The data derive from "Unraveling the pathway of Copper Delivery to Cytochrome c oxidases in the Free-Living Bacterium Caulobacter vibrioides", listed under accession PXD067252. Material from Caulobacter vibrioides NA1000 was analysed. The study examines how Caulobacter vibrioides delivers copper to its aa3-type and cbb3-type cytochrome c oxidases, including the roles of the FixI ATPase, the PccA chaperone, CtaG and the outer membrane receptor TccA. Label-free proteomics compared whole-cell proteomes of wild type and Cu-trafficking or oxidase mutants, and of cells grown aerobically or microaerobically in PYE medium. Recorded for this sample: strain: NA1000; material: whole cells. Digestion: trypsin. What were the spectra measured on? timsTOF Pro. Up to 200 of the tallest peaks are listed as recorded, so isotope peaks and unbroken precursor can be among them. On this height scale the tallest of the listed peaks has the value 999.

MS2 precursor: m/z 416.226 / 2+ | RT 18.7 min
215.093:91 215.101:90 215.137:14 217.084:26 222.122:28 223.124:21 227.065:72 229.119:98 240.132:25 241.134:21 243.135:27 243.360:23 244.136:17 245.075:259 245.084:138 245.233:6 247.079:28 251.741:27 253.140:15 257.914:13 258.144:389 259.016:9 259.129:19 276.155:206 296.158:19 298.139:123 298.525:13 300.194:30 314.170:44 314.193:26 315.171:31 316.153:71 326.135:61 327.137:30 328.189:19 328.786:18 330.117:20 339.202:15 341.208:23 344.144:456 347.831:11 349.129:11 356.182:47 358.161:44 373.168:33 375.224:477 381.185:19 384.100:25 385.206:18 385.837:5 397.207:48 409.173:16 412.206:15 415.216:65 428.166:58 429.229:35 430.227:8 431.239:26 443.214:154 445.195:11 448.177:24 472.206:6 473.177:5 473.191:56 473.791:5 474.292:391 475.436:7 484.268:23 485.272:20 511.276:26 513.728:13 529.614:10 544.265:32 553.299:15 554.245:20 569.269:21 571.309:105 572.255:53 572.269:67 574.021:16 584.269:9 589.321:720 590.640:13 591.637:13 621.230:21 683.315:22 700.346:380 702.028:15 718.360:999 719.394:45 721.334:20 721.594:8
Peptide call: IEDVVEK
ID confidence: 0.99
Also possible: -
Chemical formula: C36H62N8O14
Calculated mass: 830.4385 Da
Share of listed intensity explained: 73%
From protein: chorismate mutase (CCNA_01173, A0A0H3C6N4)
Protein positions: 64-70
Neutral mass: 830.437 Da
Peak identities:
* 215.101 = internal DV
* 215.137 = a(2)
* 217.084 = internal ED-CO
* 227.065 = internal ED-H2O
* 229.119 = internal VE
* 243.135 = b(2)
* 245.075 = internal ED
* 258.144 = y(2)-H2O
* 259.129 = y(2)-NH3
* 276.155 = y(2)
* 314.170 = internal DVV
* 326.135 = internal EDV-H2O
* 327.137 = internal EDV-H2O 13C
* 328.189 = internal VVE
* 344.144 = internal EDV
* 358.161 = b(3)
* 375.224 = y(3)
* 443.214 = internal EDVV
* 474.292 = y(4)
* 571.309 = y(5)-H2O
* 589.321 = y(5)
* 700.346 = y(6)-H2O
* 718.360 = y(6)